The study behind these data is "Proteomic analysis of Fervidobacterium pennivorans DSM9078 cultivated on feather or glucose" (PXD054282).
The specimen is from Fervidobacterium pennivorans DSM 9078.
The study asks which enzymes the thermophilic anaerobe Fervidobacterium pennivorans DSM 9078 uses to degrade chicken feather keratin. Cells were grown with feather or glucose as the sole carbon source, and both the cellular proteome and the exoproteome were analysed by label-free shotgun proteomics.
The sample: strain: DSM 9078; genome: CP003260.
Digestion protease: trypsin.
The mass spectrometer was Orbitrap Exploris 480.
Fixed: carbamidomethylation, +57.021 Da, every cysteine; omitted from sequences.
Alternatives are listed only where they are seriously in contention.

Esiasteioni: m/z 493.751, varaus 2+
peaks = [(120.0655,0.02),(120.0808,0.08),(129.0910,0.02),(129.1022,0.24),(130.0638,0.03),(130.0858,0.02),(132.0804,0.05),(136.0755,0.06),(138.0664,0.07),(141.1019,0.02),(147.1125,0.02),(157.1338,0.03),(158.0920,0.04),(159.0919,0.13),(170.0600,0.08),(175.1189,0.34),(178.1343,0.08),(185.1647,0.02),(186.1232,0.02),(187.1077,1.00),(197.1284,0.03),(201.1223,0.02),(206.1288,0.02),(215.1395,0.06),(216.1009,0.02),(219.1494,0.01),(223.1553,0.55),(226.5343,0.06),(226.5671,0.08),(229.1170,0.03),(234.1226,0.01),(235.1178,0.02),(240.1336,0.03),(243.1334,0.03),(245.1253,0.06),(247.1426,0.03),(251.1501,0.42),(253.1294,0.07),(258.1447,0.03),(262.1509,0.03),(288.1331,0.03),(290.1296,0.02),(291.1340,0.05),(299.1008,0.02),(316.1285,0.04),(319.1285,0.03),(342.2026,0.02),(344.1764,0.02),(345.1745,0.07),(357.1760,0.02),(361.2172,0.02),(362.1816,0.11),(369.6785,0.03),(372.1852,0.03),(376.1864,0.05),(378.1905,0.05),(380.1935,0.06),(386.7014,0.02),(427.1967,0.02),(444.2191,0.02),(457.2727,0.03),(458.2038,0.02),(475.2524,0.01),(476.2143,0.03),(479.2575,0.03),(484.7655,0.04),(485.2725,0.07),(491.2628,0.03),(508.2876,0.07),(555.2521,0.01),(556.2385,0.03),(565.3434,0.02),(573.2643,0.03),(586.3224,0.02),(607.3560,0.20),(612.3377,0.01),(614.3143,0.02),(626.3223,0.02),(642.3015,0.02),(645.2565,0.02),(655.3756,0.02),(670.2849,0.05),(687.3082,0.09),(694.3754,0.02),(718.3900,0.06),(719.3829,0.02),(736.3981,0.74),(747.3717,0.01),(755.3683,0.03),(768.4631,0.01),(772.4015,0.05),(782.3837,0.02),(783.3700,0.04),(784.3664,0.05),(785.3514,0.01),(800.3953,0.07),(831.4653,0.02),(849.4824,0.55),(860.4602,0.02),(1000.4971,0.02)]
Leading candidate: WEKENIPA [0.95]
Elemental formula: C45H67N11O14 | Taxon: Fervidobacterium pennivorans | Neutral mass: 985.487 Da | Cleavage: one end was not made by the enzyme
Peaks accounted for: 187.11 [y2+], 316.13 [b2+], 444.22 [b3+], 573.26 [b4+], 687.31 [b5+], 800.40 [b6+], 427.20 [b3-NH3+], 555.25 [b4-H2O+], 556.24 [b4-NH3+], 670.28 [b5-NH3+], 782.38 [b6-H2O+], 783.37 [b6-NH3+], 288.13 [a2+], 772.40 [a6+], 357.18 [internal ENI], 372.19 [internal KEN], 485.27 [internal KENI], 159.09 [imm. W]